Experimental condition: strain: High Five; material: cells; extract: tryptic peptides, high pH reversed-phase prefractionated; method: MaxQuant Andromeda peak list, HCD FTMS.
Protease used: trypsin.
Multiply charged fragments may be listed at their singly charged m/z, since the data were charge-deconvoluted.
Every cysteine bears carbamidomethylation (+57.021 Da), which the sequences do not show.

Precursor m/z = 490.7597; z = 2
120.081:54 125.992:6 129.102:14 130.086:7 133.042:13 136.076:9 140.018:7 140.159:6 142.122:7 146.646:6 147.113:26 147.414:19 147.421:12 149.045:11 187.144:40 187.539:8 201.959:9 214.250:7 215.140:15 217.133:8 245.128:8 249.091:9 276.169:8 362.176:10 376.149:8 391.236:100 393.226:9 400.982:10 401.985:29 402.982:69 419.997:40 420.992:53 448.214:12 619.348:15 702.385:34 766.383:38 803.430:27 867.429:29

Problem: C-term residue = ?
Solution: K, lysine.

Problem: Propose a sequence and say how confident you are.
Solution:
  LTM(ox)IDPFK (0.99)

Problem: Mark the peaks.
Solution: [(147.113, "y1"), (391.236, "y3"), (619.348, "y5"), (766.383, "y6"), (867.429, "y7"), (215.140, "b2"), (362.176, "b3"), (129.102, "y1-H2O"), (130.086, "y1-NH3"), (702.385, "y6-CH4SO"), (803.430, "y7-CH4SO"), (187.144, "a2"), (217.133, "int(PF-CO)"), (245.128, "int(PF)"), (249.091, "int(TM(ox))"), (120.081, "imm F")]

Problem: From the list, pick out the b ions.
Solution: b2 and b3.

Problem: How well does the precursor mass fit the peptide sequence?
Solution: Calculated m/z: 490.7597; error: 0.0 ppm.

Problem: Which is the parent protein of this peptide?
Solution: Ubiquinone biosynthesis protein (LOC113496685, A0A7E5VTY3, Trichoplusia ni), residues 157 to 164.

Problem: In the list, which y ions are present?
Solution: y1, y3, y5, y6 and y7.